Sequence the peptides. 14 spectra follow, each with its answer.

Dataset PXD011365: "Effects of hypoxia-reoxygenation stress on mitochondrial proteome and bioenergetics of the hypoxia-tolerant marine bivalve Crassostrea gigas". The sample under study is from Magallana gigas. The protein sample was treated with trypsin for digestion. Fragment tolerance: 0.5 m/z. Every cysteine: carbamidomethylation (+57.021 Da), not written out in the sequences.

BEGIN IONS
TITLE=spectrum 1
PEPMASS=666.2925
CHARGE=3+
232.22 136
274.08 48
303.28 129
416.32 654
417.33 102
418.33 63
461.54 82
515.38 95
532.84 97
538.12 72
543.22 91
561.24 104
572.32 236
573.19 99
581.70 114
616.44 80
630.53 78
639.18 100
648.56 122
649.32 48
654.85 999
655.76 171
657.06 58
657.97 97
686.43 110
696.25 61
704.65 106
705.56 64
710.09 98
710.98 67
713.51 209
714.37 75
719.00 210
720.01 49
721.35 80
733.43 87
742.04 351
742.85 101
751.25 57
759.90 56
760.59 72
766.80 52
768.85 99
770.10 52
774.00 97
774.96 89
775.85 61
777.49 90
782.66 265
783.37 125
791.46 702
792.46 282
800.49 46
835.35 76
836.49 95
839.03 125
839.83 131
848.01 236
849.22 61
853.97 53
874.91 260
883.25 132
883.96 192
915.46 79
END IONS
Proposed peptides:
1. CLSSLCNSCDNNGVLAGR (confidence 99%)
Share of listed intensity explained: 45% | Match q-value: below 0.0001
Identified fragments:
y2 232.22
b2 274.08
y3 303.28
y4 416.32
y4 isotope 417.33
y5 515.38
b5-H2O 543.22
b5 561.24
y6 572.32
y6 isotope 573.19
y11 2+ 581.70
y12 2+ 639.18
y7 686.43
b12 2+ 713.51
y13 2+ 719.00
b6 721.35
b13 2+ 742.04
b14 2+ 791.46
y8 800.49
b7 835.35
b15-H2O 2+ 839.03
b15 2+ 848.01
y9 915.46

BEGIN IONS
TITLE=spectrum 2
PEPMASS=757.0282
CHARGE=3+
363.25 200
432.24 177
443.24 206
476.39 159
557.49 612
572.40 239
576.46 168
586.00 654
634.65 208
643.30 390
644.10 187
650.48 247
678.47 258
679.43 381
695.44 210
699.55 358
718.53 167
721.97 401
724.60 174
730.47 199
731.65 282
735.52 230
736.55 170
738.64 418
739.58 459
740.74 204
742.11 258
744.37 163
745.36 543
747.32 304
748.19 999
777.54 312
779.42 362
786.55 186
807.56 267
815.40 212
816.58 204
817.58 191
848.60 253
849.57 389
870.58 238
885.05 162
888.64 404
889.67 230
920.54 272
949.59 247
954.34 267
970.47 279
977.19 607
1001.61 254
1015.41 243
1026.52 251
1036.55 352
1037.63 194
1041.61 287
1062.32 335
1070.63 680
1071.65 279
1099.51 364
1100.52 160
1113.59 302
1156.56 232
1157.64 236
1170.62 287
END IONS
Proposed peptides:
1. YRMENLYEGPDDDVAAIAVK (confidence 99%)
Share of listed intensity explained: 29% | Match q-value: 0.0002
Identified fragments:
y11 2+ 557.49
y6 572.40
y12 2+ 586.00
y13 2+ 650.48
y8 786.55
b6 807.56
b14 2+ 849.57
b15 2+ 885.05
b16 2+ 920.54
b7 970.47
b17 2+ 977.19
b19 2+ 1062.32
b8 1099.51
b8 isotope 1100.52
y11 1113.59
b9 1156.56
y12 1170.62

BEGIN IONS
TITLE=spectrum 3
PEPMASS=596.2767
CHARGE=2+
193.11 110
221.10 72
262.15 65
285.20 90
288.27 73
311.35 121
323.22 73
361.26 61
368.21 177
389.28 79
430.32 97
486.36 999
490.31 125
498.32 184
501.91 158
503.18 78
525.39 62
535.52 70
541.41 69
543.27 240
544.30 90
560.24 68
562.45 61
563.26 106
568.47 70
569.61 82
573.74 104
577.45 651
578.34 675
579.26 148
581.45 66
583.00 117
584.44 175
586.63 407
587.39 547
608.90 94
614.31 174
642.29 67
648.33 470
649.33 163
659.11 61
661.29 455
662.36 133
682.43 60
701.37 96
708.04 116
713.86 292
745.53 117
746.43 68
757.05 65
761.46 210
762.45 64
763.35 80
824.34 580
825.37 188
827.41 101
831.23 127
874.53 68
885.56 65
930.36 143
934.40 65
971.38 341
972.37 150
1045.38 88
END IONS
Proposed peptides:
1. GYFYYHVDK (confidence 99%)
Share of listed intensity explained: 41% | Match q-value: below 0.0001
Identified fragments:
a2 193.11
b2 221.10
y2 262.15
y3 361.26
b3 368.21
y7 2+ 486.36
y4 498.32
a4 503.18
p-H2O 2+ 587.39
y5 661.29
y5 isotope 662.36
y6 824.34
y6 isotope 825.37
b6 831.23
b7 930.36
y7 971.38
y7 isotope 972.37
b8 1045.38

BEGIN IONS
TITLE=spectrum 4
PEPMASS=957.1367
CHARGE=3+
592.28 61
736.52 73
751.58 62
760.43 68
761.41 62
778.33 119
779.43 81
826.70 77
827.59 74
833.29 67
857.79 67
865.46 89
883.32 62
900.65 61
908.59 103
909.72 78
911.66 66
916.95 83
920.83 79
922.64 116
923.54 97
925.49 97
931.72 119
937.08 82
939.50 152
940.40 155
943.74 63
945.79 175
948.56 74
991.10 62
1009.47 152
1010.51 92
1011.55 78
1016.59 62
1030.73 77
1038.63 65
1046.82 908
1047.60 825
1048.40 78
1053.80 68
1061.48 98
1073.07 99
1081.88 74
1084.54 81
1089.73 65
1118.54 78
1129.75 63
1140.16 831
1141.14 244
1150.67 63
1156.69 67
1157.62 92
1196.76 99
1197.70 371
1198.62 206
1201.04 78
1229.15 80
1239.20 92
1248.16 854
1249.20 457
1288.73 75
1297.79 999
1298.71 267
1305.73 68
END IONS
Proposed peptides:
1. FEVTDWPVEDYGKFFTGDSYIILK (confidence 90%)
Share of listed intensity explained: 19% | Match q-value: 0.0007
Identified fragments:
b5 592.28
y6 736.52
b6 778.33
y22 3+ 865.46
y8 908.59
y16-H2O 2+ 939.50
y16 2+ 948.56
y9 1009.47
y9 isotope 1010.51
y18 2+ 1046.82
y10 1156.69
b22 2+ 1305.73

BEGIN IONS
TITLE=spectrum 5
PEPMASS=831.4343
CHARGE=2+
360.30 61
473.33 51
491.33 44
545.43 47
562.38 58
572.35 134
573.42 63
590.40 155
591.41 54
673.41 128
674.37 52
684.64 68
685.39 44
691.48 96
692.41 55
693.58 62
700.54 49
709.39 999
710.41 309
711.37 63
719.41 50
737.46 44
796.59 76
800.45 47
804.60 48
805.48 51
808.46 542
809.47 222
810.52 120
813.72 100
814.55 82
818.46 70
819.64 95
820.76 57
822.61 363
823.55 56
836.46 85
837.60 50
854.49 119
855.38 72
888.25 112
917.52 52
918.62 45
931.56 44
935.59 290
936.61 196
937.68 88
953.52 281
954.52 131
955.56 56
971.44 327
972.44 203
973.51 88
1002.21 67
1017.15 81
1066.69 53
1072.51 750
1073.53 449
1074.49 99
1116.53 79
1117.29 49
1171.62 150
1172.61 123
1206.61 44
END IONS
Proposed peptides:
1. LYTLVTYVPCASFK (confidence 90%)
Share of listed intensity explained: 73% | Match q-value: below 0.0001
Identified fragments:
b3-H2O 360.30
b4-H2O 473.33
b4 491.33
a5 562.38
b5-H2O 572.35
b5-H2O isotope 573.42
b5 590.40
b5 isotope 591.41
b6-H2O 673.41
b6 691.48
y12 2+ 693.58
y6 709.39
y6 isotope 710.41
y7 808.46
y7 isotope 809.47
p-H2O 2+ 822.61
b7-H2O 836.46
b7-H2O isotope 837.60
b7 854.49
b7 isotope 855.38
b8-H2O 935.59
b8-H2O isotope 936.61
b8 953.52
y8 971.44
y8 isotope 972.44
y9 1072.51
y9 isotope 1073.53
y10 1171.62
y10 isotope 1172.61

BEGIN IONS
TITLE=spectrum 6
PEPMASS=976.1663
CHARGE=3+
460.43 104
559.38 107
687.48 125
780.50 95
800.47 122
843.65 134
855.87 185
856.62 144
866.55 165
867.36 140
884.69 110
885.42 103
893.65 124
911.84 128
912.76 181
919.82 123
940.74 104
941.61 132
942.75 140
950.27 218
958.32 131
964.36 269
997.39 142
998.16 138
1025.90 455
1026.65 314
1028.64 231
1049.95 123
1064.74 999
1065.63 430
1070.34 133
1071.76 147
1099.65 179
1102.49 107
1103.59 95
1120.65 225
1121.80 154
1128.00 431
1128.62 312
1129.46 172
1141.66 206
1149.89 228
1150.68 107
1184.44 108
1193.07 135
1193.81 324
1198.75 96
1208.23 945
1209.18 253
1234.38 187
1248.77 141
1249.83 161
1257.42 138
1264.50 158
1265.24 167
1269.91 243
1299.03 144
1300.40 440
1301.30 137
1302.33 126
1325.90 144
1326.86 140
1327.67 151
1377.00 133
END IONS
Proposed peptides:
1. SHTLQAESDQNLQFWLNNIQVAITR (confidence 90%)
Share of listed intensity explained: 18% | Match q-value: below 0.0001
Identified fragments:
y4 460.43
y5 559.38
y6 687.48
y7 or b14 2+ 800.47
b15 2+ 893.65
b16 2+ 950.27
y9 1028.64
b19 2+ 1120.65
y10 1141.66
b20 2+ 1184.44
b21 2+ 1234.38
b22 2+ 1269.91
y11 1327.67
b24 2+ 1377.00

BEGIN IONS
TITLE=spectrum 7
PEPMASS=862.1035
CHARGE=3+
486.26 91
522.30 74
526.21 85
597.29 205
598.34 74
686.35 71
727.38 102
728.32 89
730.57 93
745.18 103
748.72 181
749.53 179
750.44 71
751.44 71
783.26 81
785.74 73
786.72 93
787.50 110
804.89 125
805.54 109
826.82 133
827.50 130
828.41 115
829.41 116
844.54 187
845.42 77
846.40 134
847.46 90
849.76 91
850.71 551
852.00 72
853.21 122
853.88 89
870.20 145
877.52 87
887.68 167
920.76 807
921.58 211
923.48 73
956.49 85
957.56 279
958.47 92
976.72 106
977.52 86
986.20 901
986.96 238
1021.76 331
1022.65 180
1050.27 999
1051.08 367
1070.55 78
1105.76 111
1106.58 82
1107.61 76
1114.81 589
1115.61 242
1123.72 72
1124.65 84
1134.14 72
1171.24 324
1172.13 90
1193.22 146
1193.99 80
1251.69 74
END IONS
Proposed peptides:
1. QDIEGAMTPSEVANALGLTSITTHK (confidence 90%)
Share of listed intensity explained: 53% | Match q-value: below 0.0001
Identified fragments:
y4 or b4 486.26
b5-NH3 526.21
b6-NH3 597.29
b6-NH3 isotope 598.34
y6 686.35
b7-H2O 727.38
b7 745.18
y7 787.50
b16-H2O 2+ 805.54
b8-NH3 829.41
b8 846.40
b8 isotope 847.46
y17 2+ 870.20
y18 2+ 920.76
y9 957.56
y9 isotope 958.47
y19 2+ 986.20
y20 2+ 1021.76
y21 2+ or b21 2+ 1050.27
y10 1070.55
y22 2+ 1114.81
y11-H2O 1123.72
y11-NH3 1124.65
y23 2+ 1171.24

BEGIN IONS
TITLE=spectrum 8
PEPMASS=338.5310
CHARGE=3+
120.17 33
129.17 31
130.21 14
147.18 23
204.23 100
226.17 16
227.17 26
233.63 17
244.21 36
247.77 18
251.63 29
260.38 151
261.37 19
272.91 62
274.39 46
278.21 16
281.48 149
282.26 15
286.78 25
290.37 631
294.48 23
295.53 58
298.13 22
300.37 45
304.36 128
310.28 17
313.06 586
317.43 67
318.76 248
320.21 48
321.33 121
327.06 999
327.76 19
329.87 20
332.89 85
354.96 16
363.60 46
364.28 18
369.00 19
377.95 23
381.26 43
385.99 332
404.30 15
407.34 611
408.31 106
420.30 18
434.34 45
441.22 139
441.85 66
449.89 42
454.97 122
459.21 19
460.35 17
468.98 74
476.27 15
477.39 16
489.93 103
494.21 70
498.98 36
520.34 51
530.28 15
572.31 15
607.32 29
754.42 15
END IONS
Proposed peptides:
1. DQHLLFLK (confidence 99%)
Share of listed intensity explained: 33% | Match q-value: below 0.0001
Identified fragments:
imm(F) 120.17
y1-H2O 129.17
y1 147.18
y3 2+ 204.23
b2-NH3 227.17
b2 244.21
y2 260.38
b5 2+ 304.36
y5 2+ 317.43
p-H2O 3+ 332.89
b3 381.26
y6 2+ 385.99
y3 407.34
y3 isotope 408.31
b7 2+ 434.34
y7 2+ 449.89
b4 494.21
y4 520.34
b5 607.32

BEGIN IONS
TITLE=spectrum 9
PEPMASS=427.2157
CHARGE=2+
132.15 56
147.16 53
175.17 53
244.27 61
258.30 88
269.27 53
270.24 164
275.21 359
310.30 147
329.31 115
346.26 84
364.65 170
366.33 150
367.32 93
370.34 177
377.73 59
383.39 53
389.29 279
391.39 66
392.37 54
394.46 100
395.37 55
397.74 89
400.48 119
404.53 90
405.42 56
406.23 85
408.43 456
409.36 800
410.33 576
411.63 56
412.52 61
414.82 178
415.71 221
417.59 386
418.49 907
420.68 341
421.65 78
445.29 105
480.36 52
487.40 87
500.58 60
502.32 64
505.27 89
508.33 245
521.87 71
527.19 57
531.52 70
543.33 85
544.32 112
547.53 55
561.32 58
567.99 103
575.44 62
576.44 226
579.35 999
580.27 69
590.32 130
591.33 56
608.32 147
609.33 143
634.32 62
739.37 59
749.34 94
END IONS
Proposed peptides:
1. NCAVVYK (confidence 99%)
Share of listed intensity explained: 40% | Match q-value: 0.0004
Identified fragments:
y1 147.16
b2 275.21
y2 310.30
b3 346.26
y6 2+ 370.34
y3-H2O 391.39
y3 409.36
p-H2O 2+ 418.49
b4 445.29
y4 508.33
b5 544.32
y5 579.35
y5 isotope 580.27
y6 739.37

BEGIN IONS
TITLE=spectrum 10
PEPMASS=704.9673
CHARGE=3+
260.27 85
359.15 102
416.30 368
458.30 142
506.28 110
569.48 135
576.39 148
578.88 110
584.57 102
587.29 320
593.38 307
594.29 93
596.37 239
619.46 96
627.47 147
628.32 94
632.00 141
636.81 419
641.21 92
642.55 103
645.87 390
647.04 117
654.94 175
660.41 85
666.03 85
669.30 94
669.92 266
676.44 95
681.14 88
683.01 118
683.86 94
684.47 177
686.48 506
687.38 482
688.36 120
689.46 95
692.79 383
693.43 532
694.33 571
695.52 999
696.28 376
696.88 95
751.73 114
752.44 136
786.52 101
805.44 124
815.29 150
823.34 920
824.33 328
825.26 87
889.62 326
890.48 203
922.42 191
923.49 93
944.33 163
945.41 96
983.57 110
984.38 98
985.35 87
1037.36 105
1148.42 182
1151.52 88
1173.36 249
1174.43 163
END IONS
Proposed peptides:
1. EGGGSKEGMEGGDVETSETEK (confidence 90%)
Share of listed intensity explained: 35% | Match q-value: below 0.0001
Identified fragments:
y3-H2O 359.15
y4 506.28
b13-H2O 2+ 587.29
y5 593.38
y5 isotope 594.29
b13 2+ 596.37
b14-H2O 2+ 636.81
y12 2+ 641.21
b14 2+ 645.87
y6 694.33
y7-H2O or a9 805.44
b9-H2O 815.29
y7 823.34
y7 isotope 824.33
y8 922.42
y8 isotope 923.49
y9 1037.36
y11 1151.52

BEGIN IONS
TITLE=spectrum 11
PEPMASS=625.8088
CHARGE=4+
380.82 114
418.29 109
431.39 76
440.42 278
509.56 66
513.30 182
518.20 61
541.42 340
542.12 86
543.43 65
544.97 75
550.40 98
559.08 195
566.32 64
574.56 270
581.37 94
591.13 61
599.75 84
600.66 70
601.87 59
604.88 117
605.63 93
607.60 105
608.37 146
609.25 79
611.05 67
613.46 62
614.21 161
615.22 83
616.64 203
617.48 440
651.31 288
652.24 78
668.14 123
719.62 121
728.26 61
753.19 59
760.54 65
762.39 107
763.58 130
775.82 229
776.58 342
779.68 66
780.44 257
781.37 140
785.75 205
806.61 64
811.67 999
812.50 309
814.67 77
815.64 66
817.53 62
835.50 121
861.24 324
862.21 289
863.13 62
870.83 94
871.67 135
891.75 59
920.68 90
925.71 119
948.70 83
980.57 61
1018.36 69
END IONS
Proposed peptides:
1. IRDDLM[Oxidation]PLCHVALAVETCGWK (confidence 99%)
Share of listed intensity explained: 47% | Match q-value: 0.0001
Identified fragments:
b6 2+ 380.82
y7 2+ 440.42
b14 3+ 541.42
y4 550.40
b15 3+ 574.56
b5 613.46
y11 2+ 617.48
y5 651.31
y5 isotope 652.24
b12 2+ 719.62
b6 760.54
y6-H2O 762.39
b13 2+ 775.82
y6 780.44
y6 isotope 781.37
b14 2+ 811.67
b15 2+ 861.24
y15 2+ 870.83
b16 2+ 925.71

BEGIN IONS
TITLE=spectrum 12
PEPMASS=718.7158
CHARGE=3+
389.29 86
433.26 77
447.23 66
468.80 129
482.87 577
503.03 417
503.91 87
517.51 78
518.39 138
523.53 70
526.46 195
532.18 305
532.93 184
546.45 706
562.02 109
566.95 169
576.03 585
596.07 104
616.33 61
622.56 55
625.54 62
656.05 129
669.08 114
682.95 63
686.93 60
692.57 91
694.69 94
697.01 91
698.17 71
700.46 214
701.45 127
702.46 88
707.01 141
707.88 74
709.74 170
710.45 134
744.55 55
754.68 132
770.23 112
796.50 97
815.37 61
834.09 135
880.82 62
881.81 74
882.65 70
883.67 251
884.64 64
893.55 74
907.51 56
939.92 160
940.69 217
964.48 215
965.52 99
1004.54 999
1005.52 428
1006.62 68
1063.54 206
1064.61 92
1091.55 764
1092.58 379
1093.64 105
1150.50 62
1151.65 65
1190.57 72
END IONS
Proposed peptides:
1. LGHVVMGAQAVSPYQQVIEK (confidence 99%)
Share of listed intensity explained: 66% | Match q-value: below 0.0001
Identified fragments:
y3 389.29
b9 2+ 447.23
b10 2+ 482.87
y8 2+ 503.03
b11 2+ 532.18
y9 2+ 546.45
b12-H2O 2+ 566.95
b12 2+ 576.03
y10 2+ 596.07
y5 616.33
b14-H2O 2+ 697.01
y6 744.55
b15 2+ 770.23
b16 2+ 834.09
b17 2+ 883.67
b9 893.55
y7 907.51
b18 2+ 939.92
b10 964.48
b10 isotope 965.52
y8 1004.54
y8 isotope 1005.52
b11 1063.54
b11 isotope 1064.61
y9 1091.55
y9 isotope 1092.58
b12 1150.50
y10 1190.57

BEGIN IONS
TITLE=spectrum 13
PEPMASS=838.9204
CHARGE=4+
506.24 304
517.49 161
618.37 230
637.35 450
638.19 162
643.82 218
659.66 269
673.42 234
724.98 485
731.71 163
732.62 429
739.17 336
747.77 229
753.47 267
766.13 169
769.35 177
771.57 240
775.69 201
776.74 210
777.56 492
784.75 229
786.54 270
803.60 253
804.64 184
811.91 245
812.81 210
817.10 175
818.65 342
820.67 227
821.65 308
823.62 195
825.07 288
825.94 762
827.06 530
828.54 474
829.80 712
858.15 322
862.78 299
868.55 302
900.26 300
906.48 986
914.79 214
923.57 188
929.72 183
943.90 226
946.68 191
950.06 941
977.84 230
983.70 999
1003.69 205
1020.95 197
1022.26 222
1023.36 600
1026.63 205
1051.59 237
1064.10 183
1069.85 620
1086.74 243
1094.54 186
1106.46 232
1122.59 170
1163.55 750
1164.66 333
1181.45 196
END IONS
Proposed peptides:
1. AAFIKPHGTITAANSSFLTDGASACLLMTEEK (confidence 90%)
Share of listed intensity explained: 33% | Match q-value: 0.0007
Identified fragments:
y4 506.24
y5 637.35
y5 isotope 638.19
b22 3+ 724.98
b24 3+ 777.56
b16 2+ 784.75
b17 2+ 858.15
b26 3+ 868.55
b18 2+ 914.79
b9 923.57
b28 3+ 950.06
b29 3+ 983.70
y8 1023.36
b31 3+ 1069.85
b22 2+ 1086.74
y9 1094.54
y10 1181.45

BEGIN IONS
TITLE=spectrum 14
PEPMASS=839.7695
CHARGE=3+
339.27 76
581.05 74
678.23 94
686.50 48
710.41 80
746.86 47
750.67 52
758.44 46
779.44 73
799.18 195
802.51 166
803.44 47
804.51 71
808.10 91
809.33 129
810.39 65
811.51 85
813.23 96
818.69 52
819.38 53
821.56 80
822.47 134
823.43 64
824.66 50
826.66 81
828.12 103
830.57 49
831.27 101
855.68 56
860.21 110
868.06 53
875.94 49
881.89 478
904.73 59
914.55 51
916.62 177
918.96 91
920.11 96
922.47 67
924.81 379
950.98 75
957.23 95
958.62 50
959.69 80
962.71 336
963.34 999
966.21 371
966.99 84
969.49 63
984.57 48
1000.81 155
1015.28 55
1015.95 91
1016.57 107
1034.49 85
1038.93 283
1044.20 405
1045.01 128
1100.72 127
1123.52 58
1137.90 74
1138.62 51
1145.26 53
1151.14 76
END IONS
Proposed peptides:
1. FGLLGVVLDPIHGASEEGVEGFFK (confidence 90%)
Share of listed intensity explained: 24% | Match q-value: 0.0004
Identified fragments:
b7 686.50
y15 2+ 802.51
y16 2+ 860.21
b17 2+ 868.06
b9 914.55
y17 2+ 916.62
y18 2+ 966.21
y19 2+ 1015.95
b21 2+ 1038.93
y20 2+ 1044.20
y21 2+ 1100.72